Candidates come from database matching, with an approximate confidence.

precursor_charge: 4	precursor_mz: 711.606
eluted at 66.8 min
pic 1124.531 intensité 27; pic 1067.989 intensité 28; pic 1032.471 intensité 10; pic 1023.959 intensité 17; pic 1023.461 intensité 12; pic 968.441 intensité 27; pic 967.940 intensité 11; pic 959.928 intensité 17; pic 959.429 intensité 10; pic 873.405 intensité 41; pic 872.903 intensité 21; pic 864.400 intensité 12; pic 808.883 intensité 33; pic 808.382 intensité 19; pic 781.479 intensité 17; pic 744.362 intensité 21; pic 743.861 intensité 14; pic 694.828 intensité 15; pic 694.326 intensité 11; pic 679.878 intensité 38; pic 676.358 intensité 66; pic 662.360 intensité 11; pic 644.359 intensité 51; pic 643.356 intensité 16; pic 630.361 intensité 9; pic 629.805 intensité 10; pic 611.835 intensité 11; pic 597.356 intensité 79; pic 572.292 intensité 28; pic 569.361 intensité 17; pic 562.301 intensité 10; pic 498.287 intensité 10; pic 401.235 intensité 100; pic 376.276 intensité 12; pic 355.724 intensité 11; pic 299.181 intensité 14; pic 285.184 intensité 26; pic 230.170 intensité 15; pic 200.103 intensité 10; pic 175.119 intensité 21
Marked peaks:
y1 +R: 175.119
y10^2: 572.292
y11^2 +D: 629.805
y12^2 +E: 694.326
y13^2 +V: 743.861
y14^2 +E: 808.382
y15^2 +E: 872.903
y16^2 +W[Trp->Kynurenin]: 967.940
b2 +[TMT6plex]-GN: 401.235
b3 +P: 498.287
b4 +V: 597.356
b6 +IA: 781.479
y16-17^2: 959.429
y17-17^2: 1023.461
a4: 569.361
internal AQ: 200.103
tag ion: 230.170
y12^2 13C: 694.828
y13^2 13C: 744.362
y14^2 13C: 808.883
y15^2 13C: 873.405
y16-17^2 13C: 959.928
y17-17^2 13C: 1023.959
Peptide: [TMT6plex]-GNPVIAQW[Trp->Kynurenin]EEVEDASEEAPLRDR
Estimated probability: 90%
Formula: C118[13C]4H192N33[15N]O44
Share of listed intensity explained: 59%
Bonds covered: 12 of 22
From protein: Isoform 2 of Sarcalumenin (Srl, Q7TQ48-1)
Location: 450-472
Observed mass: 2842.395 Da
Order not fixed by the main ion series: G1-N2, I5-A6, A14-D22

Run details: The biological source of the sample is Mus musculus. The sample: strain: C57BL/6J; material: quadriceps muscle; extract: TiO2 phosphopeptide enrichment (acetyl-lysine flow-through); sex: male; mixed groups: young, aged, aged + Corylin, pooled reference. Enzymatic digestion was performed using trypsin. The instrument used was Orbitrap Fusion Lumos.